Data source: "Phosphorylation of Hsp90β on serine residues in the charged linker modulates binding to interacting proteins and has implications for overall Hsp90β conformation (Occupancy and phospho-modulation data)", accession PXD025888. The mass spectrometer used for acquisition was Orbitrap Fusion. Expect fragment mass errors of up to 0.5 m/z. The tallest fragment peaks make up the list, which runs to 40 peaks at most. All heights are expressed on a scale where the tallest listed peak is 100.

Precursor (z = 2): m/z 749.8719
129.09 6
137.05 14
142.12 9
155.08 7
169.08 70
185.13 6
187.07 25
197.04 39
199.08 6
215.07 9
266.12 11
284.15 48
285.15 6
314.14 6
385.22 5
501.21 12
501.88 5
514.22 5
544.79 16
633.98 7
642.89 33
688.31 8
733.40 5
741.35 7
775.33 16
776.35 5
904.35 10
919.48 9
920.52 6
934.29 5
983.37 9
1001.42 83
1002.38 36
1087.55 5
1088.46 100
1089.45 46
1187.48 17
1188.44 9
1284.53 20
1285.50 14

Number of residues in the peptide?
The peptide has 14 residues.

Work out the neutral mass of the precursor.
1497.729 Da, calculated as (m/z − 1.00728) × 2.

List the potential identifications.
LTPVSPESSSTEEK(+8)
Reliability: secure, 99%
Alternative assignments: none

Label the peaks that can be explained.
mz,ion
137.05,y1-H2O
155.08,y1
187.07,a2
197.04,b2-H2O
215.07,b2
266.12,y2-H2O
284.15,y2 or a3
501.21,y9^2
514.22,y4
544.79,y10^2
633.98,y12-H2O^2
642.89,y12^2
688.31,y6
775.33,y7
776.35,y7 M+1
904.35,y8
983.37,y9-H2O
1001.42,y9
1002.38,y9 M+1
1088.46,y10
1089.45,y10 M+1
1187.48,y11
1188.44,y11 M+1
1284.53,y12
1285.50,y12 M+1

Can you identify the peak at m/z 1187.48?
m/z 1187.48 represents y11, namely the last 11 residues (VSPESSSTEEK), charge 1+.

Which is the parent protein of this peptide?
Sequestosome-1 (SQSTM1, Q13501), residues 268 to 281.

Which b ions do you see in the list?
b2.